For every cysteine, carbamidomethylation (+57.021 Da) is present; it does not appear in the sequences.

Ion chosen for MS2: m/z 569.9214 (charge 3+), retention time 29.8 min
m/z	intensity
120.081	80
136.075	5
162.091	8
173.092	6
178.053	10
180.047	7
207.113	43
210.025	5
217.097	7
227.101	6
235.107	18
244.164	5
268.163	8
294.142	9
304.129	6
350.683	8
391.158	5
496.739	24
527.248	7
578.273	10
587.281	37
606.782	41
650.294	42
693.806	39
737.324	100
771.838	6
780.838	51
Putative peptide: FSSSSGYGGGSSRVCGR (good)
PTMs: only the fixed ones
Error: -0.4 ppm
Matched intensity: 82%
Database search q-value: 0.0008
Protein: Keratin, type I cytoskeletal 9 (KRT9, P35527)
Observed mass: 1706.742 Da
Stretches of unproven order: G8-R17
Assigned peaks:
496.739	y10 2+
578.273	y11 2+
606.782	y12 2+
650.294	y13 2+
693.806	y14 2+
737.324	y15 2+
780.838	y16 2+
235.107	b2
771.838	y16-H2O 2+
217.097	b2-H2O
304.129	b3-H2O
391.158	b4-H2O
207.113	a2
294.142	a3
120.081	immonium F
136.075	immonium Y

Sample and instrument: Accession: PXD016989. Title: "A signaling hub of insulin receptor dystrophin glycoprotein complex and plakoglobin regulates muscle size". The sample was obtained from Mus musculus. Sample details: extract: anion exchange (Resource Q) protein complex fraction, SDS-PAGE lane in-gel digest. The proteins underwent trypsin digestion. Peptides were fragmented with HCD and the spectra were recorded on Q Exactive.